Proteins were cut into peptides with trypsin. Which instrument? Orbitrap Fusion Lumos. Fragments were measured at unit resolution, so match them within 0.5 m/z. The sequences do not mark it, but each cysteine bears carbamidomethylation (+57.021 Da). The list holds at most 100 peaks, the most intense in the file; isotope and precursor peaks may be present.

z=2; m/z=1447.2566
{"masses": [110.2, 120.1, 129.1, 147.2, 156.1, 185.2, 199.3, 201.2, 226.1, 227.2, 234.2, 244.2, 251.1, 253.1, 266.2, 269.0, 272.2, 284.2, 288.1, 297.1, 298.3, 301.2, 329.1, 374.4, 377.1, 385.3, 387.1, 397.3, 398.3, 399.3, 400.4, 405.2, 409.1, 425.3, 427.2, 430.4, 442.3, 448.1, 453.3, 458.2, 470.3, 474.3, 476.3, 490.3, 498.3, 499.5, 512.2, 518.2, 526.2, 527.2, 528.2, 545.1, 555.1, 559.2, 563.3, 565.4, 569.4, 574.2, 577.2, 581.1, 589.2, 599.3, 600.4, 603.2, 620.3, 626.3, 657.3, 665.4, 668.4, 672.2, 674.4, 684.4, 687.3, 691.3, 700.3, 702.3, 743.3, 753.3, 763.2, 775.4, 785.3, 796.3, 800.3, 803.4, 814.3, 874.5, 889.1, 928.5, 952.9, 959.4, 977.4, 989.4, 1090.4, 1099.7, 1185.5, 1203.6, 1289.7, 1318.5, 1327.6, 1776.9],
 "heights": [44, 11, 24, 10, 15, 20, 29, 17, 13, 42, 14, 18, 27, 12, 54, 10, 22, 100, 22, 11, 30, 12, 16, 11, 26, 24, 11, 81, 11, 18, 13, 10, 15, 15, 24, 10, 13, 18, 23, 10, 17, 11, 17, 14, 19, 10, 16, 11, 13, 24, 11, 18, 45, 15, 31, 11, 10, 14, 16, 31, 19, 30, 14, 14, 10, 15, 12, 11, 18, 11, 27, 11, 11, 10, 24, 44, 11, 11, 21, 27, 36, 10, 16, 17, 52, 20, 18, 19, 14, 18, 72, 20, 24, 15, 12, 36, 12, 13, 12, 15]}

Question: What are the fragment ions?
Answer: 110.2: imm H, 120.1: imm F, 129.1: y_1-H2O, 147.2: y_1, 227.2: b_2, 266.2: y_2-H2O, 284.2: y_2, 298.3: b_3, 397.3: y_3, 398.3: y_3 iso1, 399.3: a_4, 409.1: b_4-H2O, 427.2: b_4, 470.3: a_5, 498.3: b_5, 512.2: y_4, 527.2: a_6, 555.1: b_6, 599.3: y_5, 600.4: y_5 iso1, 674.4: a_7, 684.4: b_7-H2O, 700.3: y_6, 702.3: b_7, 775.4: a_8, 785.3: b_8-H2O, 803.4: b_8, 814.3: y_7, 874.5: b_9, 889.1: y_15^2, 959.4: y_8-H2O, 977.4: y_8, 989.4: b_10, 1090.4: y_9, 1203.6: y_10, 1318.5: y_11, 1327.6: b_13, 1776.9: y_15

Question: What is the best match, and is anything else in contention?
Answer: LLAEAGFTADKPLTFDLLYNTSDLHK (prob. 99%)

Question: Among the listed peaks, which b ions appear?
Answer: b2, b3, b4, b5, b6, b7, b8, b9, b10 and b13.